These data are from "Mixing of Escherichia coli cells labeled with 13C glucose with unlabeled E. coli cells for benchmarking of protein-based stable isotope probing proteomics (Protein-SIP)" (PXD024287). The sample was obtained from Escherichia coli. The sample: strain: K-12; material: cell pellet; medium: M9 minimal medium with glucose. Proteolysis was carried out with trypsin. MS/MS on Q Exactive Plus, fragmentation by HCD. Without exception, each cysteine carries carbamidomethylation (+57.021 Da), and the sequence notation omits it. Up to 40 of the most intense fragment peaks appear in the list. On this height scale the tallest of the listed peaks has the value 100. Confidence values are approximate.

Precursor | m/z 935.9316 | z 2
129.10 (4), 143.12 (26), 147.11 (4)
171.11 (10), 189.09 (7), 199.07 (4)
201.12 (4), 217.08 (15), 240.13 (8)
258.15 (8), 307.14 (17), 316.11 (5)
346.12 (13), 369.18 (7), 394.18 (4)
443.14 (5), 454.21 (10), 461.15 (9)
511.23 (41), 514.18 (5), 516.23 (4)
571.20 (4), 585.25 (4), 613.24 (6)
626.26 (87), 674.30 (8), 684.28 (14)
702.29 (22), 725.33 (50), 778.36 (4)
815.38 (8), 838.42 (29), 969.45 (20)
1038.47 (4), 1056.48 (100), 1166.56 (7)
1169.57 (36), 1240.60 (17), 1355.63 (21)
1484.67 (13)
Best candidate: GISEEDAISMIVN(deam)GFCK, 0.99
Mods: deamidation on N13
Elemental formula: C79H127N19O29S2
Calculated monoisotopic mass: 1869.8489 Da
Error: -0.1 ppm
Cleavages seen: 15 of 16
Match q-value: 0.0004
Protein: Iron-sulfur cluster assembly protein SufB (sufB, P77522)
Residues: 452-468
Order taken from the database: G1-I2
Peak assignments:
129.10 (4) = y1-18, 143.12 (26) = a2, 147.11 (4) = y1
171.11 (10) = b2, 189.09 (7) = int. SE-28, 199.07 (4) = int. SE-18
201.12 (4) = int. IS, 217.08 (15) = int. SE, 240.13 (8) = b3-18
258.15 (8) = b3, 307.14 (17) = y2, 316.11 (5) = int. EDA
346.12 (13) = int. SEE, 369.18 (7) = b4-18, 394.18 (4) = ?
443.14 (5) = ?, 454.21 (10) = y3, 461.15 (9) = int. SEED
511.23 (41) = y4, 514.18 (5) = ?, 516.23 (4) = b5
571.20 (4) = ?, 585.25 (4) = ?, 613.24 (6) = b6-18
626.26 (87) = y5, 674.30 (8) = a7, 684.28 (14) = b7-18
702.29 (22) = b7, 725.33 (50) = y6, 778.36 (4) = ?
815.38 (8) = b8, 838.42 (29) = y7, 969.45 (20) = y8
1038.47 (4) = y9-18, 1056.48 (100) = y9, 1166.56 (7) = ?
1169.57 (36) = y10, 1240.60 (17) = y11, 1355.63 (21) = y12
1484.67 (13) = y13